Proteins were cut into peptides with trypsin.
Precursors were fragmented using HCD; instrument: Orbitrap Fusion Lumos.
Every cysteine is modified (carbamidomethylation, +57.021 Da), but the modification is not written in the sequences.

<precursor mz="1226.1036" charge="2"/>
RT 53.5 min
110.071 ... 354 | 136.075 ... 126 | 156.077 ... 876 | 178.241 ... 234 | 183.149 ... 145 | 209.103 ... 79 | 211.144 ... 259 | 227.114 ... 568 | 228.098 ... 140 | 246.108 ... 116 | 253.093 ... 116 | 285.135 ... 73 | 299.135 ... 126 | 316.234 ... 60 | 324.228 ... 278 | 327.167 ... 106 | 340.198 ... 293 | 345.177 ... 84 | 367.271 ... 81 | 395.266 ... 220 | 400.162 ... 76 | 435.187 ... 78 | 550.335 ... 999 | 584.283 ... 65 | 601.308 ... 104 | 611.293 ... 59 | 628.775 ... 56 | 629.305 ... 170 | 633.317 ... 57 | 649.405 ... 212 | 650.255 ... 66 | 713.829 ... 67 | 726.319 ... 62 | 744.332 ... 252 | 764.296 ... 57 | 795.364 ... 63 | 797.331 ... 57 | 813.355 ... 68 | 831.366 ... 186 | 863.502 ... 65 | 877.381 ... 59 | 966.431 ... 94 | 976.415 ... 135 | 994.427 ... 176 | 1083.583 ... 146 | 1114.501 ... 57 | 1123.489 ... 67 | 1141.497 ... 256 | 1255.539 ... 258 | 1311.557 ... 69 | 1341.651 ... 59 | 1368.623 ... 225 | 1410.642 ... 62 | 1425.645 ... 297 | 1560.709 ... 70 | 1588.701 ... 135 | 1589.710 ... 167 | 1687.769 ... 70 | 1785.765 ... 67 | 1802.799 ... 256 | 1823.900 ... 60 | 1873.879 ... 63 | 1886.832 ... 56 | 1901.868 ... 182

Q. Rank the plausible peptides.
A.
1. SGTVFHDSYFNLGYVDVPLLAH | very high, 99%

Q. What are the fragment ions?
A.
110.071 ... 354 immonium H | 136.075 ... 126 immonium Y | 156.077 ... 876 y1+ | 178.241 ... 234 none | 183.149 ... 145 int(PL-CO) | 209.103 ... 79 y2-H2O+ | 211.144 ... 259 int(PL) | 227.114 ... 568 y2+ | 228.098 ... 140 b3-H2O+ | 246.108 ... 116 b3+ | 253.093 ... 116 int(HD) | 285.135 ... 73 int(FH) | 299.135 ... 126 none | 316.234 ... 60 none | 324.228 ... 278 int(PLL) | 327.167 ... 106 b4-H2O+ | 340.198 ... 293 y3+ | 345.177 ... 84 b4+ | 367.271 ... 81 none | 395.266 ... 220 int(PLLA) | 400.162 ... 76 int(FHD) | 435.187 ... 78 int(GYVD) | 550.335 ... 999 y5+ | 584.283 ... 65 none | 601.308 ... 104 a6+ | 611.293 ... 59 b6-H2O+ | 628.775 ... 56 none | 629.305 ... 170 b6+ | 633.317 ... 57 none | 649.405 ... 212 y6+ | 650.255 ... 66 none | 713.829 ... 67 none | 726.319 ... 62 b7-H2O+ | 744.332 ... 252 b7+ | 764.296 ... 57 none | 795.364 ... 63 none | 797.331 ... 57 none | 813.355 ... 68 b8-H2O+ | 831.366 ... 186 b8+ | 863.502 ... 65 y8+ | 877.381 ... 59 none | 966.431 ... 94 a9+ | 976.415 ... 135 b9-H2O+ | 994.427 ... 176 b9+ | 1083.583 ... 146 y10+ | 1114.501 ... 57 none | 1123.489 ... 67 b10-H2O+ | 1141.497 ... 256 b10+ | 1255.539 ... 258 b11+ | 1311.557 ... 69 none | 1341.651 ... 59 none | 1368.623 ... 225 b12+ | 1410.642 ... 62 none | 1425.645 ... 297 b13+ | 1560.709 ... 70 a14+ | 1588.701 ... 135 b14+ | 1589.710 ... 167 b14+ iso1 | 1687.769 ... 70 b15+ | 1785.765 ... 67 b16-NH3+ | 1802.799 ... 256 b16+ | 1823.900 ... 60 none | 1873.879 ... 63 a17+ | 1886.832 ... 56 none | 1901.868 ... 182 b17+

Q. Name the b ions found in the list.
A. b3, b4, b6, b7, b8, b9, b10, b11, b12, b13, b14, b15, b16 and b17.

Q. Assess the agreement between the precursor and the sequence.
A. A theoretical m/z of 1226.1026 puts the error at +0.8 ppm.

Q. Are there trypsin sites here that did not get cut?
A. No missed sites.